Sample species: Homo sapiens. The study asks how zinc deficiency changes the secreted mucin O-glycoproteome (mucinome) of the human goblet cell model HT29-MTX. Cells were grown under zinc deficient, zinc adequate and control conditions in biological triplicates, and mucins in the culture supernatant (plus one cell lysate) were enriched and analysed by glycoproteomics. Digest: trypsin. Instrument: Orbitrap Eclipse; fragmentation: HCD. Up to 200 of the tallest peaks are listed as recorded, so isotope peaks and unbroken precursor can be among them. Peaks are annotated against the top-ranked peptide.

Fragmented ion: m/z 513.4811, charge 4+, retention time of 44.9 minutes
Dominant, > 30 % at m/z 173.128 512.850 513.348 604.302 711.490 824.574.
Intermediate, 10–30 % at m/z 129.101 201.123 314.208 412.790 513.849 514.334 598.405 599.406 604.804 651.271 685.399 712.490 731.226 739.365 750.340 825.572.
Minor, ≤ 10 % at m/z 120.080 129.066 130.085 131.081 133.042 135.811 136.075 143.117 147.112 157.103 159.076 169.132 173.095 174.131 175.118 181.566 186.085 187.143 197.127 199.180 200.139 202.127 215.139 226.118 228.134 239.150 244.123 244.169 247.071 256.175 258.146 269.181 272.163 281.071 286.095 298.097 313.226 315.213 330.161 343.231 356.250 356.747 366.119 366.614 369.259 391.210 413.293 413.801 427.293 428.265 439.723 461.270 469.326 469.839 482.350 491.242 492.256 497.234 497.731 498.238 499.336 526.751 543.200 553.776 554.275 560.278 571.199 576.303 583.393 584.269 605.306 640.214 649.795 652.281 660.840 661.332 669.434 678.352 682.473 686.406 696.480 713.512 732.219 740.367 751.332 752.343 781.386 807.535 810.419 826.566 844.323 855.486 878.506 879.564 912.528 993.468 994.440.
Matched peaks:
604.302 → y10²⁺
604.804 → y10²⁺ iso1
731.226 → b6
651.271 → y5
750.340 → y6
497.234 → y8²⁺
553.776 → y9²⁺
605.306 → y10²⁺ iso2
298.097 → b2
571.199 → b5
439.723 → y7²⁺
993.468 → y8
491.242 → y4
133.042 → a1
660.840 → y11²⁺
366.119 → b6²⁺
175.118 → y1
652.281 → y5 iso1
554.275 → y9²⁺ iso1
844.323 → b7
543.200 → a5
286.095 → b5²⁺
Sequences that fit:
- C[+57.0215]HSGEC[+57.0215]ITLDKVC[+57.0215]NMAR	confident
Modifications: carbamidomethylation on C1, carbamidomethylation on C6 and carbamidomethylation on C13
Formula: C80H135N27O28S4
Calculated mass: 2049.8853 Da
Intensity explained: 19%
Backbone bonds with an ion: 11 of 16
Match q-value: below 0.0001
Source protein: Low-density lipoprotein receptor (LDLR, P01130)
Taxon: Homo sapiens